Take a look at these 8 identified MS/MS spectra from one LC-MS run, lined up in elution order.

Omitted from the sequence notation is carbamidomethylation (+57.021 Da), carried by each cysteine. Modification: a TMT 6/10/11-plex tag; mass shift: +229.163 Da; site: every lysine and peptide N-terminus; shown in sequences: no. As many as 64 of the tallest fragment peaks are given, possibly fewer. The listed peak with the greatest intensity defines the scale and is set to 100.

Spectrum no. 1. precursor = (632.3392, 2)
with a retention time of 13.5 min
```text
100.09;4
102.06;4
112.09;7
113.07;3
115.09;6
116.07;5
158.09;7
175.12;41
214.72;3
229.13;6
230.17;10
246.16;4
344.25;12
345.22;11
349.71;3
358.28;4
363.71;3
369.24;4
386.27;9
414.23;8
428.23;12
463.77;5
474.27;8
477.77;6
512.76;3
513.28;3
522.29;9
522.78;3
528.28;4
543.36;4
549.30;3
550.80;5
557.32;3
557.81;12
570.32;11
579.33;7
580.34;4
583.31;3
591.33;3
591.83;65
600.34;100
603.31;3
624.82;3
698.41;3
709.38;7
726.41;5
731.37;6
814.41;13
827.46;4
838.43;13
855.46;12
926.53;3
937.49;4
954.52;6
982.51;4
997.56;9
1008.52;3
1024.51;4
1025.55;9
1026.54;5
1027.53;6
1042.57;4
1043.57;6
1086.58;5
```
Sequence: RM(ox)QEEVAR
How sure: almost certain, 99%
Molecular formula: C48[13C]4H91N16[15N]O17S; Backbone bonds with an ion: 7 of 7; Species: Mus musculus; Precursor neutral mass: 1262.664 Da; Order not shown by the fragments: none
Fragment assignments:
m/z 102.06: imm. E
m/z 112.09: imm. R-NH3
m/z 158.09: y1-NH3
m/z 175.12: y1
m/z 229.13: y2-NH3
m/z 230.17: cleaved tag
m/z 246.16: y2
m/z 345.22: y3
m/z 358.28: a1
m/z 386.27: b1
m/z 474.27: y4
m/z 600.34: parent-CH4SO^2
m/z 603.31: y5
m/z 726.41: b4-CH4SO
m/z 731.37: y6
m/z 814.41: y7-CH4SO
m/z 855.46: b5-CH4SO
m/z 954.52: b6-CH4SO

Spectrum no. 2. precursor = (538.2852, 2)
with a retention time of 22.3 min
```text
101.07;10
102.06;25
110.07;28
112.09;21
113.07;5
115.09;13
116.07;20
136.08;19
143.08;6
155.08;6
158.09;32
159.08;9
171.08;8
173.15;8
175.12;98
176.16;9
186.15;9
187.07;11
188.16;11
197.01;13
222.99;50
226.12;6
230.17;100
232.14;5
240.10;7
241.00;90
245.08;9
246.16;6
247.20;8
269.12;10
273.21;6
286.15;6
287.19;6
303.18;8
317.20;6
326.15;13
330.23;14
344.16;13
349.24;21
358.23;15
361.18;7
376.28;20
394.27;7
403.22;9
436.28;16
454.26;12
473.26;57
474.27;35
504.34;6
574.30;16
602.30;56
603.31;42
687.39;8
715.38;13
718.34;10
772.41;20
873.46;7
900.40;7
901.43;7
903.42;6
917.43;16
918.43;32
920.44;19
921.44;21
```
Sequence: QDELGER
How sure: almost certain, 99%
Molecular formula: C41[13C]4H75N12[15N]O17; Backbone bonds with an ion: 6 of 6; Species: Mus musculus; Precursor neutral mass: 1074.556 Da; Order not shown by the fragments: none
Fragment assignments:
m/z 101.07: imm. Q
m/z 102.06: imm. E
m/z 112.09: imm. R-NH3
m/z 158.09: y1-NH3
m/z 175.12: y1
m/z 230.17: cleaved tag
m/z 286.15: y2-H2O
m/z 330.23: a1
m/z 344.16: y3-NH3
m/z 358.23: b1
m/z 361.18: y3
m/z 473.26: b2
m/z 474.27: y4
m/z 574.30: a3
m/z 602.30: b3
m/z 603.31: y5
m/z 687.39: a4
m/z 715.38: b4
m/z 718.34: y6
m/z 772.41: b5

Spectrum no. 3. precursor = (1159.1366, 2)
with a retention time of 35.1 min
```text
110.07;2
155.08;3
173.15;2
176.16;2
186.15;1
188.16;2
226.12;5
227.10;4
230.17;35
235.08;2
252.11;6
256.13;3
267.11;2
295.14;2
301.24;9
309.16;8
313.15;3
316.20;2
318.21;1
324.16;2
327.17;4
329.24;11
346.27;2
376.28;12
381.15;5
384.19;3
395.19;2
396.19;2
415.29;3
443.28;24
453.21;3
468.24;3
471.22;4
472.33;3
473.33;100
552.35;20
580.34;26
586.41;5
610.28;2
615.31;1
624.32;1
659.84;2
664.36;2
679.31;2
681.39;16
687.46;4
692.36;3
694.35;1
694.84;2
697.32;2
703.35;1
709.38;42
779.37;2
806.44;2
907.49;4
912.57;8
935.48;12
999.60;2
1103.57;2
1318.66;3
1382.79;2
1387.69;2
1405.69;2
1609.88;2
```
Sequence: VNHEPEPASGASPGATIPK
How sure: almost certain, 99%
Molecular formula: C96[13C]8H167N25[15N]2O32; Backbone bonds with an ion: 14 of 18; Species: Mus musculus; Precursor neutral mass: 2316.259 Da; Order not shown by the fragments: P7-A8, S9-G10, P13-A15
Fragment assignments:
m/z 110.07: imm. H
m/z 155.08: int. PG
m/z 226.12: int. PGA
m/z 227.10: int. EP
m/z 230.17: cleaved tag
m/z 252.11: int. NH
m/z 256.13: int. PAS
m/z 267.11: int. HE
m/z 301.24: a1
m/z 313.15: int. PASG
m/z 324.16: int. PEP
m/z 327.17: int. PGAT
m/z 329.24: b1
m/z 376.28: y1
m/z 381.15: int. NHE
m/z 384.19: int. PASGA
m/z 395.19: int. PEPA
m/z 415.29: a2
m/z 443.28: b2
m/z 471.22: int. PASGAS
m/z 473.33: y2
m/z 552.35: a3
m/z 580.34: b3
m/z 586.41: y3
m/z 615.31: b10-H2O^2
m/z 624.32: b10^2
m/z 659.84: b11^2
m/z 681.39: a4
m/z 687.46: y4
m/z 692.36: b4-NH3
m/z 694.35: b12-H2O^2
m/z 694.84: b12-NH3^2
m/z 703.35: b12^2
m/z 709.38: b4
m/z 806.44: b5
m/z 907.49: a6
m/z 912.57: y7
m/z 935.48: b6
m/z 999.60: y8
m/z 1103.57: b8
m/z 1318.66: b11
m/z 1382.79: y13
m/z 1387.69: b12-H2O
m/z 1405.69: b12

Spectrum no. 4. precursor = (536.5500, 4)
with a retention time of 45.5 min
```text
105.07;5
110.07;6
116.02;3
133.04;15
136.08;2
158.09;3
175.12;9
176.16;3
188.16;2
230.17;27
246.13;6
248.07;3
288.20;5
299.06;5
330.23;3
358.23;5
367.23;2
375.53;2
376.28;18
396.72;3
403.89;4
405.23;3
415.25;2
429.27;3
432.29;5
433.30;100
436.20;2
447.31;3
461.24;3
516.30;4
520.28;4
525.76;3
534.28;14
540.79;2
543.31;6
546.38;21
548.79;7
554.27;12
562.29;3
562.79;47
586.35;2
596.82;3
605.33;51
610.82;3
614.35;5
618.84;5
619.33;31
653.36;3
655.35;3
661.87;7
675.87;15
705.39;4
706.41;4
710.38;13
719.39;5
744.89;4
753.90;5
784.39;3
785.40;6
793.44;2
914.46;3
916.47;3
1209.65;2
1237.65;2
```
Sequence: QASHREEGILSCIGK
How sure: almost certain, 99%
Molecular formula: C85[13C]8H157N25[15N]2O28S; Backbone bonds with an ion: 13 of 14; Species: Mus musculus; Precursor neutral mass: 2142.171 Da; Order not shown by the fragments: none
Fragment assignments:
m/z 110.07: imm. H
m/z 133.04: imm. C(cam)
m/z 230.17: cleaved tag
m/z 248.07: int. SC
m/z 330.23: a1
m/z 358.23: b1
m/z 375.53: b8^3
m/z 376.28: y1
m/z 396.72: b5-NH3^2
m/z 405.23: b5^2
m/z 429.27: b2
m/z 433.30: y2
m/z 461.24: b6-NH3^2
m/z 516.30: b3
m/z 525.76: b7-NH3^2
m/z 534.28: b7^2
m/z 546.38: y3
m/z 554.27: b8-NH3^2
m/z 562.79: b8^2
m/z 610.82: b9-NH3^2
m/z 619.33: b9^2
m/z 653.36: b4
m/z 675.87: b10^2
m/z 706.41: y4
m/z 710.38: b11-H2O^2
m/z 719.39: b11^2
m/z 793.44: y5
m/z 1209.65: a9
m/z 1237.65: b9

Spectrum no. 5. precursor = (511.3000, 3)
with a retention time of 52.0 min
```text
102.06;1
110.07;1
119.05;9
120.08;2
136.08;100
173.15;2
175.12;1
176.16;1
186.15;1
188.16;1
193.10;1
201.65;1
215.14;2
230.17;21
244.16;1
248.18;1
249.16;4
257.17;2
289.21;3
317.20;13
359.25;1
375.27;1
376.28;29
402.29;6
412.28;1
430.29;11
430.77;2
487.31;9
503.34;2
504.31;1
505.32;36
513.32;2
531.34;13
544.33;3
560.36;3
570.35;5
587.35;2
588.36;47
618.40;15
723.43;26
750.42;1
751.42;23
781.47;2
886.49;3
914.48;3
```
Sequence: SITGYYLEK
How sure: almost certain, 99%
Molecular formula: C66[13C]8H116N12[15N]2O20; Backbone bonds with an ion: 8 of 8; Species: Mus musculus; Precursor neutral mass: 1530.878 Da; Order not shown by the fragments: none
Fragment assignments:
m/z 102.06: imm. E
m/z 136.08: imm. Y
m/z 215.14: int. IT
m/z 230.17: cleaved tag
m/z 244.16: y2-H2O^2
m/z 289.21: a1
m/z 317.20: b1
m/z 359.25: y1-NH3
m/z 376.28: y1
m/z 402.29: a2
m/z 412.28: b2-H2O
m/z 430.29: b2
m/z 487.31: y2-H2O
m/z 503.34: a3
m/z 505.32: y2
m/z 513.32: b3-H2O
m/z 531.34: b3
m/z 560.36: a4
m/z 570.35: b4-H2O
m/z 588.36: b4
m/z 618.40: y3
m/z 723.43: a5
m/z 751.42: b5
m/z 781.47: y4
m/z 886.49: a6
m/z 914.48: b6

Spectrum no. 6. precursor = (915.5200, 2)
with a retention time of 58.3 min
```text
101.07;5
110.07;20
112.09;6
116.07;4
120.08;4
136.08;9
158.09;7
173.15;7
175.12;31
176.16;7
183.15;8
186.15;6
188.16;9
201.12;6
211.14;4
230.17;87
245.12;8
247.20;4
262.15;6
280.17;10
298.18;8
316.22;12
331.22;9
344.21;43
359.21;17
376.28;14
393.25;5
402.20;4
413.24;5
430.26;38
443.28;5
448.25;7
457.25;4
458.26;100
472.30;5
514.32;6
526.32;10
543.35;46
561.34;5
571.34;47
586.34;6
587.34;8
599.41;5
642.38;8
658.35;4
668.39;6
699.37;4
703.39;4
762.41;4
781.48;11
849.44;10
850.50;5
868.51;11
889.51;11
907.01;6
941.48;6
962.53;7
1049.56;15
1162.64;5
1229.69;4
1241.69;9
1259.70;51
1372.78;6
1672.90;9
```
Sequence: NNLPISISSNISVSR
How sure: almost certain, 99%
Molecular formula: C75[13C]4H137N22[15N]O26; Backbone bonds with an ion: 12 of 14; Species: Mus musculus; Precursor neutral mass: 1829.025 Da; Order not shown by the fragments: S9-N10, S12-V13
Fragment assignments:
m/z 112.09: imm. R-NH3
m/z 158.09: y1-NH3
m/z 175.12: y1
m/z 183.15: int. LP-CO
m/z 201.12: int. IS
m/z 211.14: int. LP
m/z 230.17: cleaved tag
m/z 245.12: y2-NH3
m/z 262.15: y2
m/z 280.17: int. PIS-H2O
m/z 298.18: int. PIS
m/z 316.22: a1
m/z 344.21: b1
m/z 402.20: int. ISSN
m/z 430.26: a2
m/z 448.25: y4
m/z 458.26: b2
m/z 543.35: a3
m/z 561.34: y5
m/z 571.34: b3
m/z 658.35: y6-NH3
m/z 668.39: b4
m/z 762.41: y7
m/z 781.48: b5
m/z 849.44: y8
m/z 850.50: b6-H2O
m/z 868.51: b6
m/z 907.01: parent-NH3^2
m/z 962.53: y9
m/z 1049.56: y10
m/z 1162.64: y11
m/z 1241.69: y12-H2O
m/z 1259.70: y12
m/z 1372.78: y13

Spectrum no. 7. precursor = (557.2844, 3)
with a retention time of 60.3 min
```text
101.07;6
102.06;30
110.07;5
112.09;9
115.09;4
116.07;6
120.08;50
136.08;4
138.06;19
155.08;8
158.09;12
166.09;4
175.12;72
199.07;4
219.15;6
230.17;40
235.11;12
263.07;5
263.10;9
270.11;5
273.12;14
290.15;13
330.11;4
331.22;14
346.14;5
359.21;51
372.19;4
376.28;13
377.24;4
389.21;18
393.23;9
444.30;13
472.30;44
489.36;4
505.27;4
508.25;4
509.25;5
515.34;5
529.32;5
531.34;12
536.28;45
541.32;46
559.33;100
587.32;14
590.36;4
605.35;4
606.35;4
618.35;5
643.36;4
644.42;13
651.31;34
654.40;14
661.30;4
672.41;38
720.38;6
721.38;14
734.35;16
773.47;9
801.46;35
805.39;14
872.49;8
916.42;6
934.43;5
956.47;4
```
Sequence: EISLEAM(ox)DFVDR
How sure: almost certain, 99%
Molecular formula: C69[13C]4H117N16[15N]O25S; Backbone bonds with an ion: 11 of 11; Species: Mus musculus; Precursor neutral mass: 1668.831 Da; Order not shown by the fragments: none
Fragment assignments:
m/z 102.06: imm. E
m/z 112.09: imm. R-NH3
m/z 120.08: imm. F
m/z 158.09: y1-NH3
m/z 175.12: y1
m/z 230.17: cleaved tag
m/z 235.11: int. DF-CO
m/z 263.07: int. M(ox)D
m/z 263.10: int. DF
m/z 273.12: y2-NH3
m/z 290.15: y2
m/z 331.22: a1
m/z 359.21: b1
m/z 372.19: y3-NH3
m/z 389.21: y3
m/z 444.30: a2
m/z 472.30: b2
m/z 531.34: a3
m/z 536.28: y4
m/z 541.32: b3-H2O
m/z 559.33: b3
m/z 644.42: a4
m/z 651.31: y5
m/z 654.40: b4-H2O
m/z 672.41: b4
m/z 734.35: y6-CH4SO
m/z 773.47: a5
m/z 801.46: b5
m/z 805.39: y7-CH4SO
m/z 872.49: b6
m/z 934.43: y8-CH4SO
Likely interfering peptide: FLDDAFR, 2+, precursor 556.80. Ions: y3 393.23, y4 508.25, b3 605.35, b4 720.38

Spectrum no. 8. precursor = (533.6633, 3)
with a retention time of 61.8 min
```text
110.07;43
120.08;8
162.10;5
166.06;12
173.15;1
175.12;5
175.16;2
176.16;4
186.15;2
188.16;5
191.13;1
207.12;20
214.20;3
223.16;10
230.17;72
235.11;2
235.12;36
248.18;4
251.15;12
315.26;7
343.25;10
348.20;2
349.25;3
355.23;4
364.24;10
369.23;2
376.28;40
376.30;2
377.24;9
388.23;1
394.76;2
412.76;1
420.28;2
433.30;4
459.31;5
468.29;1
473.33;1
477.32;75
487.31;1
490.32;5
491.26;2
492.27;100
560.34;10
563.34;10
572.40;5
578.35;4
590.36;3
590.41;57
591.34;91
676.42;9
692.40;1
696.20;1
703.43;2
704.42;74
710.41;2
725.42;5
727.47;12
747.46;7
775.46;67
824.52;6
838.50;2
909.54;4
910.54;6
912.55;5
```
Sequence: FDVLAPHLTK
How sure: almost certain, 99%
Molecular formula: C70[13C]8H125N15[15N]2O18; Backbone bonds with an ion: 9 of 9; Species: Mus musculus; Precursor neutral mass: 1597.968 Da; Order not shown by the fragments: none
Fragment assignments:
m/z 110.07: imm. H
m/z 120.08: imm. F
m/z 207.12: int. PH-CO
m/z 223.16: int. HL-CO
m/z 230.17: cleaved tag
m/z 235.12: int. PH
m/z 251.15: int. HL
m/z 348.20: int. PHL
m/z 349.25: a1
m/z 355.23: y4-H2O^2
m/z 364.24: y4^2
m/z 376.28: y1
m/z 377.24: b1
m/z 412.76: y5^2
m/z 459.31: y2-H2O
m/z 477.32: y2
m/z 492.27: b2
m/z 563.34: a3
m/z 572.40: y3-H2O
m/z 590.41: y3
m/z 591.34: b3
m/z 676.42: a4
m/z 704.42: b4
m/z 727.47: y4
m/z 747.46: a5
m/z 775.46: b5
m/z 824.52: y5

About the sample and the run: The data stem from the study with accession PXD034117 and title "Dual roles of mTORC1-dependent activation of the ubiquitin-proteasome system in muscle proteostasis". Taxon: Mus musculus. The sample: material: skeletal muscle. The peptides come from proteins digested with trypsin. The data come from Q Exactive HF.